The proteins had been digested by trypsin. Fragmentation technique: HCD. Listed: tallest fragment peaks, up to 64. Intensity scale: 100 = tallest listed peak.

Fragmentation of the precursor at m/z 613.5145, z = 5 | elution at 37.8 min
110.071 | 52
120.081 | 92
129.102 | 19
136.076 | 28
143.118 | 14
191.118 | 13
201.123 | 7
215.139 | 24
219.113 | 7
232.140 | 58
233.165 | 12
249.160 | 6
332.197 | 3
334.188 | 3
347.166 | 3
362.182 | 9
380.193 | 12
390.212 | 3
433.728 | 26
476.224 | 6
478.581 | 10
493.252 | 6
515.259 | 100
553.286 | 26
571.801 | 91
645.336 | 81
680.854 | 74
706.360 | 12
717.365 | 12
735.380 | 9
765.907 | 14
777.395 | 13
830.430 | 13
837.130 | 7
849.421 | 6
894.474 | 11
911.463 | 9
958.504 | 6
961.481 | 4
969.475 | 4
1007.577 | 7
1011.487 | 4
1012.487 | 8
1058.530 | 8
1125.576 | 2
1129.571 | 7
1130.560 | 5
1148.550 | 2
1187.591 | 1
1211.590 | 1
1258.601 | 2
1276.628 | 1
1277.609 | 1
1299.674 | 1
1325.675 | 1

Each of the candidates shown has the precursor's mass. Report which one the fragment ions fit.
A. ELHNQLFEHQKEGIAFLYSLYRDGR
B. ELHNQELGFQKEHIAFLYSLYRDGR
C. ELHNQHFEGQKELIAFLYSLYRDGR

Answer: A
Tally of matched b and y ions: 17 for A, 10 for B and 10 for C.

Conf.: 99%
Peak annotations:
515.259  y8(2+)
120.081  Imm-F
571.801  y9(2+)
645.336  y10(2+)
680.854  y11(2+)
232.140  y2
110.071  Imm-H
136.076  Imm-Y
433.728  y7(2+)
215.139  a2
765.907  y13(2+)
830.430  y14(2+)
191.118  internal AF-CO
380.193  b3
717.365  b6-H2O
894.474  y15(2+)
362.182  b3-H2O
735.380  b6
1012.487  y8-NH3
219.113  internal AF
201.123  internal SL
849.421  y7-NH3
493.252  internal LHNQ
958.504  y16(2+)
476.224  b4-H2O
961.481  b16(2+)
1011.487  b8
390.212  y6(2+)
347.166  y3
332.197  internal IAF
1148.550  b9
1125.576  y9-NH3
1258.601  b10-H2O